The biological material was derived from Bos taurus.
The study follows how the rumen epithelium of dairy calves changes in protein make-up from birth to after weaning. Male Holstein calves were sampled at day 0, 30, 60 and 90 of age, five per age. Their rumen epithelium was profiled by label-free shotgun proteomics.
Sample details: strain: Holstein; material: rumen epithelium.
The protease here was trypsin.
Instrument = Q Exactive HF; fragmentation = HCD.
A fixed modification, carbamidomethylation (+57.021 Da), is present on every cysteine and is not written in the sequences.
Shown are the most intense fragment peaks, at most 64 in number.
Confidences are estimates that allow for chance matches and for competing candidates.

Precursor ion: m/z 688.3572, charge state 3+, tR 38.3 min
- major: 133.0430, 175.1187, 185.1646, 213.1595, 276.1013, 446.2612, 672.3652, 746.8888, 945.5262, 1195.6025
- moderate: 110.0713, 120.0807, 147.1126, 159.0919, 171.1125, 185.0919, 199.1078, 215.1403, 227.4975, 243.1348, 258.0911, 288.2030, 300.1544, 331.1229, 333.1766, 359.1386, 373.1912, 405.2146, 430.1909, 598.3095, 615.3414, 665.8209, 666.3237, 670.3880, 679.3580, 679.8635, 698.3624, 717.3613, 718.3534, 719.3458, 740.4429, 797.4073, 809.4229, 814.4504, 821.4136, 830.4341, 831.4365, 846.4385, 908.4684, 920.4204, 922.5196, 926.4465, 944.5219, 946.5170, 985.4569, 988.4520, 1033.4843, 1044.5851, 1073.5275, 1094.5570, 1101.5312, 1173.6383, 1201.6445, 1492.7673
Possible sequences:
  VICPTPSITGN[Deamidated]LHGPTELR, probability 95%
Molecular formula: C89H147N25O29S
Theoretical neutral mass: 2062.0517 Da
Precursor mass error: -0.9 ppm
Matched intensity: 44%
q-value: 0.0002
Order not shown by the fragments: V1-I2, S7-I8, G10-N11, P15-E17
Annotated peaks: {"y1": 175.1187, "y2": 288.2030, "y5": 615.3414, "y6": 672.3652, "y7": 809.4229, "y7^2+": 405.2146, "y8": 922.5196, "y10": 1094.5570, "y11": 1195.6025, "y11^2+": 598.3095, "y13^2+": 698.3624, "y14": 1492.7673, "y14^2+": 746.8888, "y15^2+": 797.4073, "b2": 213.1595, "b3": 373.1912, "a2": 185.1646, "int(CPT)": 359.1386, "H immonium": 110.0713, "C(cam) immonium": 133.0430}